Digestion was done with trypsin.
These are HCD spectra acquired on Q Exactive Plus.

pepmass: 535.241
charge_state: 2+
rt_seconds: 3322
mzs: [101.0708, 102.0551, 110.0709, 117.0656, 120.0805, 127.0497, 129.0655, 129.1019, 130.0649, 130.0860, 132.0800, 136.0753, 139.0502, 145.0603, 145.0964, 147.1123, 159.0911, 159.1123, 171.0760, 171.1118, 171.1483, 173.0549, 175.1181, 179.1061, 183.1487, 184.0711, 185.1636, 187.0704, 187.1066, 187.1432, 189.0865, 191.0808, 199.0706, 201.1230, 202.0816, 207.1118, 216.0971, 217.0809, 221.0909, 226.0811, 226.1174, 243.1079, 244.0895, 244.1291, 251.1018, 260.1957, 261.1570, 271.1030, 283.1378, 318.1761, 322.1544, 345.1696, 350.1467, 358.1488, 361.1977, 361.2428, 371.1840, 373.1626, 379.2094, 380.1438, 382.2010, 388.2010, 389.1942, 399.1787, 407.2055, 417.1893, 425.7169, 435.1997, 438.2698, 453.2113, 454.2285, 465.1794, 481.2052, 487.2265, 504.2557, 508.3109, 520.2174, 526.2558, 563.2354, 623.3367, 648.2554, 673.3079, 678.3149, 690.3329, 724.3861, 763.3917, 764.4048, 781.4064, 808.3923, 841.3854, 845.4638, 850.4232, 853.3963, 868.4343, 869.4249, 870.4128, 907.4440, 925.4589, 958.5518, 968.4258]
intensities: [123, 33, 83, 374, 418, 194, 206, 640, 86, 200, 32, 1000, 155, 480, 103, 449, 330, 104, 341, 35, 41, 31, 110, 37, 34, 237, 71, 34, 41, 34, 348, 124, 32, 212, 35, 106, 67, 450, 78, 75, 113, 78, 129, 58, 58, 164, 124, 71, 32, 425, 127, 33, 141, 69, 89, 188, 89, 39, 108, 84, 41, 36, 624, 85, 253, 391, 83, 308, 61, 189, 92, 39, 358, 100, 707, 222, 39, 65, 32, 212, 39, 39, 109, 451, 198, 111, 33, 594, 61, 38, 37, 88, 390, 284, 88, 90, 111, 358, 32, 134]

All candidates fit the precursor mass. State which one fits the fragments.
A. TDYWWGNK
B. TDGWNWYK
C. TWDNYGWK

Option A: TDYWWGNK. Totals of matched b and y ions: 9 for A, 4 for B and 2 for C.

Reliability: very high, 99%
Peak labels: [(129.1019, "y1-H2O"), (130.0860, "y1-NH3"), (136.0753, "imm. Y"), (147.1123, "y1"), (159.0911, "imm. W"), (189.0865, "a2"), (199.0706, "b2-H2O"), (217.0809, "b2"), (244.1291, "y2-NH3"), (261.1570, "y2"), (318.1761, "y3"), (358.1488, "WGN internal"), (380.1438, "b3"), (487.2265, "y4-NH3"), (504.2557, "y4"), (673.3079, "y5-NH3"), (690.3329, "y5"), (853.3963, "y6"), (968.4258, "y7")]